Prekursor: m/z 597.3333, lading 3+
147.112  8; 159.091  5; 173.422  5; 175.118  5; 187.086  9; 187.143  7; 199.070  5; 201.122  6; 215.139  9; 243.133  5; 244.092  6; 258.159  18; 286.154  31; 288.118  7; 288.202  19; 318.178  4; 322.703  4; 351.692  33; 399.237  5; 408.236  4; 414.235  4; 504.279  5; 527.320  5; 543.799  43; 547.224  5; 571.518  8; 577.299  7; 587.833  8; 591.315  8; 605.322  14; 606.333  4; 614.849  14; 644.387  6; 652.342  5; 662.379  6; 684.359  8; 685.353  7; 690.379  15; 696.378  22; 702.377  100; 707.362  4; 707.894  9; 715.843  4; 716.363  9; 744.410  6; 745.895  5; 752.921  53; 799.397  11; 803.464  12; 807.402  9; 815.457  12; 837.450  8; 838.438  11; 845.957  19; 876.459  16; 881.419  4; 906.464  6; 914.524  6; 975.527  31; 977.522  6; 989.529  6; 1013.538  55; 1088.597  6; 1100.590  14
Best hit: VWIYKGEVLPTK(+58.01)GNK
Assignment confidence: 0.75
Close rivals: n/a
Ion assignments: y6 at 702.377 | y13^2 at 752.921 | y6^2 at 351.692 | b2 at 286.154 | b8 at 975.527 | y12^2 at 696.378 | y14^2 at 845.957 | a2 at 258.159 | b7 at 876.459 | y10 at 1100.590 | y5 at 605.322 | y11^2 at 614.849 | y7 at 815.457 | y6-H2O at 684.359 | y14-NH3^2 at 837.450 | y1 at 147.112 | y6-NH3 at 685.353 | y13-NH3^2 at 744.410 | y8 at 914.524 | b9 at 1088.597 | b3 at 399.237 | y4 at 504.279 | immonium W at 159.091 | y3 at 318.178 | int KGEV at 414.235 | y11-NH3^2 at 606.333 | y7^2 at 408.236

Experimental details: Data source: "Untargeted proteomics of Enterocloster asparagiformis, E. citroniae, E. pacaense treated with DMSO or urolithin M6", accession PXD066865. For digestion, trypsin was used. Spectra were acquired on Orbitrap Fusion.